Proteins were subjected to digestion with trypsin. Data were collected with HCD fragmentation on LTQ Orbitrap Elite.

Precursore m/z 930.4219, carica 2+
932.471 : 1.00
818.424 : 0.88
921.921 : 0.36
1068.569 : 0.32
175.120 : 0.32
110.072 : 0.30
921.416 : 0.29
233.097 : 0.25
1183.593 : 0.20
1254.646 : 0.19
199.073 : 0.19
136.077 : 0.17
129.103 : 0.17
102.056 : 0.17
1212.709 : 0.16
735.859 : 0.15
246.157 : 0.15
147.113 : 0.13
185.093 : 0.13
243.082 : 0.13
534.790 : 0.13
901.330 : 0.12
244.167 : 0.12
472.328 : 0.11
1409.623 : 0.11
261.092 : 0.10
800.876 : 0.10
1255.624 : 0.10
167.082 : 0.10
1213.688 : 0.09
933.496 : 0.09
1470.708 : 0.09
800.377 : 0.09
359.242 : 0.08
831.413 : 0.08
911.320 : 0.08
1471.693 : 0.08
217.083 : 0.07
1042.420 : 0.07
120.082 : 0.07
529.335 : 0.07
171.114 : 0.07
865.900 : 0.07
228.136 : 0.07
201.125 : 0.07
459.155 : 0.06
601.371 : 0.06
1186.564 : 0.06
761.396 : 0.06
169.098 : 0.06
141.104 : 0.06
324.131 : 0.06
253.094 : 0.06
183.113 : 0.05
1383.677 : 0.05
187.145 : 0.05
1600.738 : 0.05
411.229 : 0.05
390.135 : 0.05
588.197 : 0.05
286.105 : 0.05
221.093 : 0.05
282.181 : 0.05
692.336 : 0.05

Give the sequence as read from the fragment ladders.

Precursor record: m/z 930.4219 | charge 2+ | neutral mass 1858.829 Da.

y series | from C-terminus | start H2O + H+ (19.018):
y1 175.120: +156.102 = R
y2 246.157: +71.037 = A
y3 359.242: +113.085 = L/I
y4 472.328: +113.086 = L/I
y5 601.371: +129.043 = E
y6 761.396: +160.025 = C(+57.02)
y7 818.424: +57.028 = G
y9 1068.569: +250.145 = maybe H + L/I; order not shown
y10 1183.593: +115.024 = D
y12 1383.677: +200.084 = maybe A + E; order not shown
y13 1470.708: +87.031 = S
Between the last y ion and the whole peptide (MH+): 389.13 = a gap that this step does not resolve

b ions read from the N-terminal end; the starting point is a proton (1.007):
b2 261.092: +260.085 = maybe E + M; order not shown
b3 390.135: +129.043 = E
b? 1042.420: +652.285 = a gap that this step does not resolve

Result: [260.085]ES[200.084]D[250.145]GC[+57.0215]ELLAR, incomplete where a mass is shown. I and L are not distinguished.

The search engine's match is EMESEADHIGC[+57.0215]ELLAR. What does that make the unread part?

The gap of 260.085 is EM, calculated 260.083.
The gap of 200.084 is EA, calculated 200.080.
The gap of 250.145 is HI, calculated 250.143.
Its calculated mass is 1858.819 Da, and the precursor gives 1858.829.

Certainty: very high
Peak annotations: 175.12 y1 | 246.16 y2 | 359.24 y3 | 472.33 y4 | 601.37 y5 | 761.40 y6 | 818.42 y7 | 1068.57 y9 | 534.79 y9(2+) | 1183.59 y10 | 1383.68 y12 | 692.34 y12(2+) | 1470.71 y13 | 735.86 y13(2+) | 800.38 y14(2+) | 865.90 y15(2+) | 261.09 b2 | 390.14 b3 | 1042.42 b9 | 243.08 b2-18 | 459.16 b4-18 | 588.20 b5-18 | 911.32 b8-18 | 102.06 a1 | 233.10 a2 | 921.42 prec-18(2+) | 171.11 int IG | 199.07 int ES-18 | 217.08 int ES | 253.09 int DH | 324.13 int ADH | 110.07 H immonium | 800.88 y14(2+) isotope | 921.92 prec-18(2+) isotope